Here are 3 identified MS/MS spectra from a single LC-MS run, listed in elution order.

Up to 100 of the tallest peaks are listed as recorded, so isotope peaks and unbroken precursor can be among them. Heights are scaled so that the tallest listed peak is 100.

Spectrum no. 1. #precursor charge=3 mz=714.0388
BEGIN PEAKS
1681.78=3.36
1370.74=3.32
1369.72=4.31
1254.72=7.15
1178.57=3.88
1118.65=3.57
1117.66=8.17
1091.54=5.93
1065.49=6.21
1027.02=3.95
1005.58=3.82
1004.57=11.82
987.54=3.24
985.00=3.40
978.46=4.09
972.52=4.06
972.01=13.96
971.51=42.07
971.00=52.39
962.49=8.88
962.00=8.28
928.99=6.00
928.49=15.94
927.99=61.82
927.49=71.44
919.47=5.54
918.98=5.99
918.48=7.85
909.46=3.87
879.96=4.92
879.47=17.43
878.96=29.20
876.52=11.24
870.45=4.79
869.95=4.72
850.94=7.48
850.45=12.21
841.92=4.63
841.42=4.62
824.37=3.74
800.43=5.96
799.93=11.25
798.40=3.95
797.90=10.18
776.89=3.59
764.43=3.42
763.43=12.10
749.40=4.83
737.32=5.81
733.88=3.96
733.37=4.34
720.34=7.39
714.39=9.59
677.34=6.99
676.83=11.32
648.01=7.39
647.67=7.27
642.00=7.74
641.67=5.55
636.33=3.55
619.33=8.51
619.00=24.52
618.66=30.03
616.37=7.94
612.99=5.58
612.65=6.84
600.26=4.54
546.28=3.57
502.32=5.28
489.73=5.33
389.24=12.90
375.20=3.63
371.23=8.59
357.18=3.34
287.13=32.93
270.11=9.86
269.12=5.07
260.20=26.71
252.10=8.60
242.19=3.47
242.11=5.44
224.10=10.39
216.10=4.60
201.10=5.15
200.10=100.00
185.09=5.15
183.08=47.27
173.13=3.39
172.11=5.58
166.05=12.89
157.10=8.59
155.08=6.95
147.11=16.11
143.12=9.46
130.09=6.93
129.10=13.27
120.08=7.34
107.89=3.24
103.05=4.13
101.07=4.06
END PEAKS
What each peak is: imm Q (101.07), imm F (120.08), y(1)-H2O+ (129.10), y(1)-NH3+ (130.09), y(1)+ (147.11), PG internal (155.08), SP-CO internal (157.10), a(2)+ (172.11), b(2)-NH3+ (183.08), SP internal (185.09), b(2)+ (200.10), b(2)+ isotope (201.10), QS internal (216.10), SPG-H2O internal (224.10), SPG internal (242.11), y(2)-H2O+ (242.19), y(2)+ (260.20), b(3)-H2O+ (269.12), b(3)-NH3+ (270.11), b(3)+ (287.13), NIE internal (357.18), y(3)-H2O+ (371.23), IFN internal (375.20), y(3)+ (389.24), y(4)+ (502.32), PGTTQD internal (600.26), y(5)+ (616.37), y(16)+++ (618.66), y(16)+++ isotope (619.00), y(16)+++ 2nd isotope (619.33), y(17)+++ (647.67), y(17)+++ isotope (648.01), y(12)++ (749.40), y(6)+ (763.43), y(6)+ isotope (764.43), y(13)++ (799.93), y(13)++ isotope (800.43), y(14)++ (850.45), y(14)++ isotope (850.94), y(15)-H2O++ (869.95), y(15)-H2O++ isotope (870.45), y(7)+ (876.52), y(15)++ (878.96), y(15)++ isotope (879.47), y(15)++ 2nd isotope (879.96), y(16)-H2O++ (918.48), y(16)-H2O++ isotope (918.98), y(16)++ (927.49), y(16)++ isotope (927.99), y(16)++ 2nd isotope (928.49), y(16)++ 3rd isotope (928.99), y(17)-H2O++ (962.00), y(17)-H2O++ isotope (962.49), y(17)++ (971.00), y(17)++ isotope (971.51), y(17)++ 2nd isotope (972.01), y(17)++ 3rd isotope (972.52), y(8)-NH3+ (987.54), y(8)+ (1004.57), y(8)+ isotope (1005.58), y(9)+ (1117.66), y(10)+ (1254.72)
What it could be: {"AQSPGTTQDHLQIFNIELK": "99%"}
Elemental formula: C94H150N26O31
Bonds covered: 16 of 18
Source protein: Clathrin heavy chain (AXG93_2402s1260, A0A176VTJ1)

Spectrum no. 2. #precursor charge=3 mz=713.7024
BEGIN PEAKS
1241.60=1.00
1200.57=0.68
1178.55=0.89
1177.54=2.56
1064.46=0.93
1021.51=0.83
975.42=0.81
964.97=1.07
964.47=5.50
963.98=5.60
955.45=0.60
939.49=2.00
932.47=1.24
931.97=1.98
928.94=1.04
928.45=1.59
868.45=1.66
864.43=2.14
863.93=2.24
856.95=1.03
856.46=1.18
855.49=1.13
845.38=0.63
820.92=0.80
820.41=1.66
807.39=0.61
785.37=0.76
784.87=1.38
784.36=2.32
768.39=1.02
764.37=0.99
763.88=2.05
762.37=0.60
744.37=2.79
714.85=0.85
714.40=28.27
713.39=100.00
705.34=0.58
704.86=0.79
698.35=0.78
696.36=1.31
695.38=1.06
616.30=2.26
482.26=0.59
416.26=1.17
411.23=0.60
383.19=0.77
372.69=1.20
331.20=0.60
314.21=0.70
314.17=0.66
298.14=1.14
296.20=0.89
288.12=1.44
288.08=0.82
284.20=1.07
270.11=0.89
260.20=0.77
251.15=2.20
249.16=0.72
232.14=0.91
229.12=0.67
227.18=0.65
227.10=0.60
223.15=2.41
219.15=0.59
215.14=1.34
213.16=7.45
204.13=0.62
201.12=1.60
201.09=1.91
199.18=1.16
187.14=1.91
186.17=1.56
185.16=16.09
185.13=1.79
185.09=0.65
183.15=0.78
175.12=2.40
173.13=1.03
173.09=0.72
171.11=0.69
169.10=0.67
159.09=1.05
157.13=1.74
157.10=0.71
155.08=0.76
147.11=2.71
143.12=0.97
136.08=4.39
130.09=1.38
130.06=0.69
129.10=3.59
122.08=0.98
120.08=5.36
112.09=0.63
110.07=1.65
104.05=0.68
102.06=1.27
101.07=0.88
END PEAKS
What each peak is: imm E (102.06), imm M (104.05), imm F (120.08), y(1)-H2O+ (129.10), y(1)-NH3+ (130.09), y(1)+ (147.11), a(2)+ (185.16), a(2)+ isotope (186.17), b(2)+ (213.16), AES-H2O internal (270.11), b(3)+ (284.20), AES internal (288.12), IAE internal (314.17), b(5)-H2O+ (482.26), y(5)+ (698.35), y(13)++ (763.88), y(13)++ isotope (764.37), y(14)++ (820.41), y(14)++ isotope (820.92), y(15)++ (863.93), y(15)++ isotope (864.43), y(7)+ (868.45), y(16)++ (928.45), y(16)++ isotope (928.94), y(17)-CH4SO++ (931.97), y(17)-CH4SO++ isotope (932.47), y(8)+ (939.49), y(17)-NH3++ (955.45), y(17)++ (963.98), y(17)++ isotope (964.47), y(17)++ 2nd isotope (964.97), b(11)+ (1200.57)
What it could be: {"VIAESLSEEEIAGLKEM(+15.99)FK": "99%"}
Elemental formula: C94H155N21O33S
Bonds covered: 9 of 18
Source protein: non-specific serine/threonine protein kinase (AXG93_3960s1100, A0A176VIS6)

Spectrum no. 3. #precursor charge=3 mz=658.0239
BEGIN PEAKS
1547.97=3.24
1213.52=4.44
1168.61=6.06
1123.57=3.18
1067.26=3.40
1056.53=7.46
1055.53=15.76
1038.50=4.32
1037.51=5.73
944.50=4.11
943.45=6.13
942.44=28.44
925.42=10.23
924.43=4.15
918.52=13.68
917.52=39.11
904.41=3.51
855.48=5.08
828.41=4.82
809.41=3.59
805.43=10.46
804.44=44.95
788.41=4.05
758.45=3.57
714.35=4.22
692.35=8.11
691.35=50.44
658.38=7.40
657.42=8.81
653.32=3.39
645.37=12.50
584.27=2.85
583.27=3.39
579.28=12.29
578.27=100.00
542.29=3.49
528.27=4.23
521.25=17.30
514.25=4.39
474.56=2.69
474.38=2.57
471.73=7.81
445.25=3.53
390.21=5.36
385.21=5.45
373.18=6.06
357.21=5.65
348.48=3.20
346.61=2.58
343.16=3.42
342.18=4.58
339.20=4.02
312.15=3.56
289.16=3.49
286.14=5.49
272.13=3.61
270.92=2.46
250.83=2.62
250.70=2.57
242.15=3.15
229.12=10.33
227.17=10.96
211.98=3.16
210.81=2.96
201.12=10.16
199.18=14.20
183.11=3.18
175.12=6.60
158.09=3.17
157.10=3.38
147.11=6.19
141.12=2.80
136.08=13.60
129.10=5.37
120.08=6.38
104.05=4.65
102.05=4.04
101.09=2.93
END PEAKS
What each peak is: imm E (102.05), imm M (104.05), GV-CO internal (129.10), GV internal (157.10), y(1)-NH3+ (158.09), y(1)+ (175.12), IL-CO internal (199.18), a(2)+ (201.12), IL internal (227.17), b(2)+ (229.12), y(2)-NH3+ (272.13), b(3)+ (286.14), y(2)+ (289.16), LNN internal (342.18), a(4)+ (357.21), y(3)-NH3+ (373.18), b(4)+ (385.21), y(3)+ (390.21), b(5)+ (514.25), y(4)+ (521.25), y(5)+ (578.27), y(5)+ isotope (579.28), b(6)-H2O+ (583.27), y(6)+ (691.35), y(7)+ (804.44), y(7)+ isotope (805.43), b(8)+ (828.41), y(8)+ (917.52), y(8)+ isotope (918.52), b(9)-H2O+ (924.43), b(9)-NH3+ (925.42), b(9)+ (942.44), b(9)+ isotope (943.45), b(10)-H2O+ (1037.51), b(10)-NH3+ (1038.50), b(10)+ (1055.53), b(10)+ isotope (1056.53), b(11)+ (1168.61)
What it could be: {"IDGVESLNNILLIGMTNR": "99%"}
Elemental formula: C84H146N24O28S
Bonds covered: 14 of 17

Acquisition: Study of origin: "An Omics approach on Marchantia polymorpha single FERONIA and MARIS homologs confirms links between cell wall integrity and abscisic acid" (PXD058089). Species sampled: Marchantia polymorpha. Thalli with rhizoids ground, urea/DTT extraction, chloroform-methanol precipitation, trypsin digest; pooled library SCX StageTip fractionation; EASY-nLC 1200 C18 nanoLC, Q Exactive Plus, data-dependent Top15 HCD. Recorded for this sample: run type: fraction series; material: thallus with rhizoids; pooled conditions: Tak-1, Tak-2, Mpfer-1, Mpmri-1; extract: strong cation exchange fractionation; fraction: SCX fraction 7. Enzymatic digestion was performed using trypsin. Fragmentation by HCD; spectra measured on Q Exactive Plus.